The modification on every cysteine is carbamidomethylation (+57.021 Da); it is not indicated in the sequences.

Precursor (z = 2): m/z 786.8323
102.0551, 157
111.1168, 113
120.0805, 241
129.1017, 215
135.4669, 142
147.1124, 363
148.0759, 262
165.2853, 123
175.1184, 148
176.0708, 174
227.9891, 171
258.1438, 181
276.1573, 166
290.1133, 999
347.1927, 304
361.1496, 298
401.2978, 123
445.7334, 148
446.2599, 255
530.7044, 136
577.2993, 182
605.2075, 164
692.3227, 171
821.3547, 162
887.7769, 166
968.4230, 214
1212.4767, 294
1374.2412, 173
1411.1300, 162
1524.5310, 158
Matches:
#1 [Formyl]-FNADEFEDMVAEK, high, 90%
Mods: formylation on the N-terminus; Elemental formula: C68H97N15O26S; Precursor mass error: +3.2 ppm; Intensity explained: 66%; Bonds covered: 11 of 12; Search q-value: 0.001; Protein match: Large ribosomal subunit protein uL16 (RPL10, P27635); Protein positions: 176-188; Species: Homo sapiens; Neutral mass: 1571.650 Da; Residues the ladder does not order: D4-E5
Peaks accounted for:
147.1124 y1 +K
276.1573 y2 +E
347.1927 y3 +A
446.2599 y4 +V
577.2993 y5 +M
692.3227 y6 +D
821.3547 y7 +E
968.4230 y8 +F
176.0708 b1 +[Formyl]-F
290.1133 b2 +N
361.1496 b3 +A
129.1017 y1-H2O
258.1438 y2-H2O
148.0759 a1
102.0551 immonium E
120.0805 immonium F

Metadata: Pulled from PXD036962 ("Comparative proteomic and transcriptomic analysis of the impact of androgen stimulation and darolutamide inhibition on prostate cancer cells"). The sample was obtained from Homo sapiens. Sample details: strain: VCaP; material: prostate cancer cell line. Digestion enzyme: trypsin. The instrument in this experiment was Q Exactive Plus; ions were fragmented by HCD.